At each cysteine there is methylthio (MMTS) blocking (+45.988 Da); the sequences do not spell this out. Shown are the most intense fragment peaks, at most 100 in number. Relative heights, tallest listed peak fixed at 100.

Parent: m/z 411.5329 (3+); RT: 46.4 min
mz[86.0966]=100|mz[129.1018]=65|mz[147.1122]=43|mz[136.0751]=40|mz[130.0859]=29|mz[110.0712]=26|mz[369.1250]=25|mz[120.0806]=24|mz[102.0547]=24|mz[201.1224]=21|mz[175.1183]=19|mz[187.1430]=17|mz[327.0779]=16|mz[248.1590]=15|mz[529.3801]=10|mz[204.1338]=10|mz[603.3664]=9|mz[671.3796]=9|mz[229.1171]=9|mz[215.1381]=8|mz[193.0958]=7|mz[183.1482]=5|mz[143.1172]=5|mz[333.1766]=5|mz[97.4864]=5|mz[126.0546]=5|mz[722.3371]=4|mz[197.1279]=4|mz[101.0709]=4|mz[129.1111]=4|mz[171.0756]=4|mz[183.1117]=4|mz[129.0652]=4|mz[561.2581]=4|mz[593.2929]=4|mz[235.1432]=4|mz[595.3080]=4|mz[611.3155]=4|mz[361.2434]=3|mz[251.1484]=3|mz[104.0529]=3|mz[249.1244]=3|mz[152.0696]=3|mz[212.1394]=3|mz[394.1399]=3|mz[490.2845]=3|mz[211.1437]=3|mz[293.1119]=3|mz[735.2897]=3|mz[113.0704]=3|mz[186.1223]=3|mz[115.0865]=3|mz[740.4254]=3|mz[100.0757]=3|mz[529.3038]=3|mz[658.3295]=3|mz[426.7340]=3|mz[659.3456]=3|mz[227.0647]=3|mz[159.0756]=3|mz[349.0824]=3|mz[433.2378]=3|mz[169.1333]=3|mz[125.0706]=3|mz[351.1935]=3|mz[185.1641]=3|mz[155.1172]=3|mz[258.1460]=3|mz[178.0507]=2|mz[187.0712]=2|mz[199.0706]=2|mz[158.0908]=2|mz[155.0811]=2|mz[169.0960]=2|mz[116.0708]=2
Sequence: M(ox)SEEHLELTK [99%]
Mods: oxidation on M1
Precursor error: +1.1 ppm
Bond coverage: 6 of 9
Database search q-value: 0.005
Source protein: IML2-like protein YKR018C (YKR018C, P36114)
Location: 587-596
Labelled peaks: {"y1": 147.1122, "y2": 248.1590, "y3": 361.2434, "y4": 490.2845, "y5": 603.3664, "y6": 740.4254, "y1-H2O": 129.1018, "y1-NH3": 130.0859, "y2-NH3++": 116.0708, "b2-CH4SO": 171.0756, "immonium L/I": 86.0966, "immonium E": 102.0547, "immonium M": 104.0529, "immonium H": 110.0712}

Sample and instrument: The sample was obtained from Saccharomyces cerevisiae. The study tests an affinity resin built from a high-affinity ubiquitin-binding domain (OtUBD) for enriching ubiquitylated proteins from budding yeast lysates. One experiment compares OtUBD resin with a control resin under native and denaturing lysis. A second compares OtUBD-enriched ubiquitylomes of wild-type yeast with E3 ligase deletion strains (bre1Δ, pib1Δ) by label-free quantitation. Experimental condition: material: whole cell lysate, affinity pulldown eluate; medium: YPD; time: mid-exponential phase. The enzyme used for digestion was trypsin. The experiment used Q Exactive as its mass spectrometer.